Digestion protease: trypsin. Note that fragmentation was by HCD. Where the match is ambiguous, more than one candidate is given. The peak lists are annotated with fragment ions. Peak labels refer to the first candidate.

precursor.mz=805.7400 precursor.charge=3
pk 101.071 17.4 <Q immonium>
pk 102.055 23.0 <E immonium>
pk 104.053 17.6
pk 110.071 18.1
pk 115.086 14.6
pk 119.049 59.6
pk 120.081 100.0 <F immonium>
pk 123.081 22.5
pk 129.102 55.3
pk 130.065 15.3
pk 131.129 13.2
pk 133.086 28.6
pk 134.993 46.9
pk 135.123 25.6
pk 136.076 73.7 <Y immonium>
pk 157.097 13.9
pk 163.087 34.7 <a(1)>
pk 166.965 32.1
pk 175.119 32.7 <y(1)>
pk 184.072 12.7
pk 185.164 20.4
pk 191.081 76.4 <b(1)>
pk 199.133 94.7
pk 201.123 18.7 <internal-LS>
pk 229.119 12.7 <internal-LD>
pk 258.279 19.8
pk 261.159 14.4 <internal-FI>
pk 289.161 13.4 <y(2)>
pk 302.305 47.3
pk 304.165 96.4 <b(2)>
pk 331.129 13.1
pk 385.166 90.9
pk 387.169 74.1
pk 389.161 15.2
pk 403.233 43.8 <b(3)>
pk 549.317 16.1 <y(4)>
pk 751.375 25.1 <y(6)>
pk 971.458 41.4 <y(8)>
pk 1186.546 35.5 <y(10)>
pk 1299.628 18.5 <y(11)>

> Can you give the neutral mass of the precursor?
Taking the proton mass 1.00728 off the m/z and then multiplying by 3 gives 2414.198 Da.

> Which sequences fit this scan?
(carb)-FLVLDEADGLLSQGYSDFINR
Match confidence: 0.90

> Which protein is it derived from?
ATP-dependent RNA helicase DDX1 (DDX1, Q92499), residues 366 to 386.

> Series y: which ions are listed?
y1, y2, y4, y6, y8, y10 and y11.